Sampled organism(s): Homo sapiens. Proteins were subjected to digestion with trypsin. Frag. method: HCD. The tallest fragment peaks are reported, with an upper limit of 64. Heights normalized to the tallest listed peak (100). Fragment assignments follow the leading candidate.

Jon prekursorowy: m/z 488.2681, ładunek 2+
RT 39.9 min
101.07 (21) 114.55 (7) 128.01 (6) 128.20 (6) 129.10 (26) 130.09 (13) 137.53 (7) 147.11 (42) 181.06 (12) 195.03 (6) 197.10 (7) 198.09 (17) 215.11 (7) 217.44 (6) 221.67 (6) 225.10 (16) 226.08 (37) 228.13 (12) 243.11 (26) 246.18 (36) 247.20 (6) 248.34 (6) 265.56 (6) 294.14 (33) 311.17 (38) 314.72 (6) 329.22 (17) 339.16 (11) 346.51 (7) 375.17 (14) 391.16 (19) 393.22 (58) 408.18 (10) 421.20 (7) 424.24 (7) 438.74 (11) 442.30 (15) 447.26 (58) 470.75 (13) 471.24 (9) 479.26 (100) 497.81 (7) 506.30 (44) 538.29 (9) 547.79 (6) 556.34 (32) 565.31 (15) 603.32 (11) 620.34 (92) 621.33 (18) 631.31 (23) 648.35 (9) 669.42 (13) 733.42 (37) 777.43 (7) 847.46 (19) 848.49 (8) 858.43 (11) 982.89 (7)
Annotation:
ion	m/z
y1	147.11
y2	246.18
y3	393.22
y4	506.30
y5	620.34
y6	733.42
y7	847.46
b2	243.11
y1-H2O	129.10
y1-NH3	130.09
y3-CH4SO	329.22
y4-CH4SO	442.30
y5-CH4SO	556.34
y5-NH3	603.32
y6-CH4SO	669.42
b2-H2O	225.10
b2-NH3	226.08
b3-NH3	339.16
b5-H2O	565.31
a1	101.07
precursor-H2O^2+	479.26
int NI	228.13
int NIM[Oxidation]	375.17
Proposed peptide: QNINIM[Oxidation]VK, probability 99%
Modifications: oxidation on M6
Molecular formula: C41H74N12O13S
Monoisotopic mass: 974.5219 Da
Precursor mass error: -0.3 ppm
Matched intensity: 62%
Bonds covered: 7 of 7
Protein's organism: Homo sapiens
Residues the ladder does not order: none